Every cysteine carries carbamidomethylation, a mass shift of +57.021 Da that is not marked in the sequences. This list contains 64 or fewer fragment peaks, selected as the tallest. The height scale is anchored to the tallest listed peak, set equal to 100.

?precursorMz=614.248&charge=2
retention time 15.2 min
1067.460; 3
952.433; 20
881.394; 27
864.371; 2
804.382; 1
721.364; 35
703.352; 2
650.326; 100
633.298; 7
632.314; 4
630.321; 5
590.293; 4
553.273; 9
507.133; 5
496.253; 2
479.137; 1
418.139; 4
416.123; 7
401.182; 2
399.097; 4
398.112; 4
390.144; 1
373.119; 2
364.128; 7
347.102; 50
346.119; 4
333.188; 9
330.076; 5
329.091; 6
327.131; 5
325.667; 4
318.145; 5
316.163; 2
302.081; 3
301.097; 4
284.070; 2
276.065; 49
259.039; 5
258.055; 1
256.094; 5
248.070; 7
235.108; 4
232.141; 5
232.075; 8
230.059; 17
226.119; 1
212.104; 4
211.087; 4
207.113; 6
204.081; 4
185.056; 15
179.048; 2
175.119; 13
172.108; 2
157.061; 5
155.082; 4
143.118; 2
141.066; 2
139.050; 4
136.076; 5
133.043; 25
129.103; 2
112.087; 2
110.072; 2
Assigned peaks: 175.12 y1 +R, 232.14 y2 +G, 333.19 y3 +T, 496.25 y4 +Y, 553.27 y5 +G, 650.33 y6 +P, 325.67 y6^2, 721.36 y7 +A, 881.39 y8 +C, 952.43 y9 +A, 1067.46 y10 +D, 276.07 b2 +CD, 347.10 b3 +A, 507.13 b4 +C, 316.16 y3-17, 632.31 y6-18, 633.30 y6-17, 703.35 y7-18, 864.37 y8-17, 258.06 b2-18, 329.09 b3-18, 133.04 a1, 248.07 a2, 479.14 a4, 155.08 int PG, 204.08 int AC-28, 226.12 int APG, 232.08 int AC, 318.15 int PGY, 418.14 int DACA, 112.09 imm R-17, 136.08 imm Y
Candidate: CDACAPGYTGR
Confidence: 0.99
PTMs: only the fixed ones | Protein's organism: Homo sapiens | Precursor neutral mass: 1226.481 Da | Cleavage: one end was not made by the enzyme | Order not shown by the fragments: none

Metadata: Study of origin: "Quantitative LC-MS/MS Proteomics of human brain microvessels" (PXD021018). organism=Homo sapiens. Conditions of this sample: material: brain microvessels; extract: tryptic peptides (FASP). Protease: trypsin. The peptide ions were fragmented by HCD; the mass spectrometer was Q Exactive HF.